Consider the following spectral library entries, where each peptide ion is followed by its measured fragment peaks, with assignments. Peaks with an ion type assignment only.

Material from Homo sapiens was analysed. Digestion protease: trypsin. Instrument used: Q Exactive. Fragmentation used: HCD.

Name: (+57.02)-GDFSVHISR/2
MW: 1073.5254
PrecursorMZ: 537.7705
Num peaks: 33
86.098 98 Imm-L/I
87.056 36 a1+
88.041 6 Imm-D
110.072 39 Imm-H
112.088 7 Imm-R-NH3
120.081 88 Imm-F
158.092 43 y1-NH3+
173.129 8 internal IS-CO
175.119 36 y1+
201.124 6 internal IS
202.082 42 a2+
207.112 6 internal FS-CO
212.067 7 b2-H2O+
223.156 6 internal HI-CO
230.077 100 b2+
235.107 17 internal FS
251.149 10 internal HI
256.651 24 y4++
262.151 37 y2+
306.185 10 y5++
324.168 6 internal SVH
349.702 16 y6++
375.234 35 y3+
377.146 15 b3+
423.235 35 y7++
446.166 18 b4-H2O+
464.178 8 b4+
480.750 16 y8++
512.294 81 y4+
611.362 35 y5+
698.395 50 y6+
700.310 6 b6+
845.462 30 y7+
Probability correct: 90%

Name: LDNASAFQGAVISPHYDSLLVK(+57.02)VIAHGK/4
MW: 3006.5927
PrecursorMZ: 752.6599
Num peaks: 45
228.134 21 internal GAV
229.118 45 b2+
230.077 27 internal DN
235.119 21 internal PH
257.124 14 internal QGA
276.135 44 internal FQ
301.112 22 internal DNA
306.145 13 internal SAF
315.168 10 a3+
333.156 16 internal FQG
341.191 37 y3+
343.161 58 b3+
356.193 10 internal QGAV
386.204 18 a4+
404.193 13 internal AFQG
412.230 35 y4+
414.199 27 b4+
525.315 32 y5+
546.313 17 y14+++
554.258 12 b6-H2O+
555.248 10 b6-NH3+
578.663 11 y15+++
624.384 32 y6+
721.077 14 y20+++
721.412 22 y20+++ 13C
750.434 14 y13++
809.503 39 y7+
818.963 58 y14++
867.491 100 y15++
902.501 14 y16-NH3++
908.573 28 y8+
911.007 76 y16++
967.549 78 y17++
1017.085 50 y18++
1021.659 20 y9+
1052.607 21 y19++
1072.107 10 y20-H2O++
1081.114 100 y20++
1136.630 33 y21-NH3++
1145.138 13 y21++
1218.687 11 y22++
1221.775 17 y11+
1336.800 20 y12+
1499.863 24 y13+
1733.980 16 y15+
Probability correct: 90%